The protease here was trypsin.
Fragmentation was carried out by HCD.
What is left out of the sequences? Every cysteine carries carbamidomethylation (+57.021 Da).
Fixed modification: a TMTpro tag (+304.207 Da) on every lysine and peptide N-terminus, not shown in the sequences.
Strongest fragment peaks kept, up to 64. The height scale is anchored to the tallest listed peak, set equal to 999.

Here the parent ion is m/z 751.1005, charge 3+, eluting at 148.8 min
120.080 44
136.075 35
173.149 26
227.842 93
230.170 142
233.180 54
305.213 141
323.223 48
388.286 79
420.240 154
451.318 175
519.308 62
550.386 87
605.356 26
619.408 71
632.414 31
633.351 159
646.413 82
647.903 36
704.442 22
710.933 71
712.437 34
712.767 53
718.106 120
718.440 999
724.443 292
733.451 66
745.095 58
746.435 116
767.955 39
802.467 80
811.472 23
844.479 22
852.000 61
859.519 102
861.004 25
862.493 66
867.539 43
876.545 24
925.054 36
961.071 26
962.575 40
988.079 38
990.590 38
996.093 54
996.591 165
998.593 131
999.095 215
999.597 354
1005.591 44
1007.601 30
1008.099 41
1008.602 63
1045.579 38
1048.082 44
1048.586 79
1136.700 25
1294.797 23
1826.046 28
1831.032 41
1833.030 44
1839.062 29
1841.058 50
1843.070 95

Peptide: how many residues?
It has 11 residues.

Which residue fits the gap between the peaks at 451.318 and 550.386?
The distance between the peaks is 99.068, which fits the residue mass of valine (V), 99.068.

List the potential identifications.
DVNLLKENS(ph)VK
Probability: 0.99

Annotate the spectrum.
m/z 718.44: precursor-H3PO4³⁺
m/z 451.32: y1
m/z 633.35: b3
m/z 420.24: b1
m/z 305.21: whole tag
m/z 746.44: b4
m/z 859.52: b5
m/z 550.39: y2
m/z 646.41: b6²⁺
m/z 802.47: b9-H3PO4²⁺
m/z 619.41: y3-H3PO4
m/z 710.93: b7²⁺
m/z 733.45: y4-H3PO4
m/z 862.49: y5-H3PO4
m/z 519.31: b2
m/z 852.00: b10-H3PO4²⁺
m/z 745.10: precursor-H2O³⁺
m/z 867.54: y10-H3PO4²⁺
m/z 767.96: b8²⁺
m/z 647.90: y6-H3PO4²⁺
m/z 605.36: a3
m/z 1294.80: y6-H3PO4
m/z 704.44: y7-H3PO4²⁺

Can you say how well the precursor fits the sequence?
Taking 751.1008 as the calculated m/z, the error equals -0.4 ppm.

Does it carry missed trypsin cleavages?
1; cleavage was missed after K6.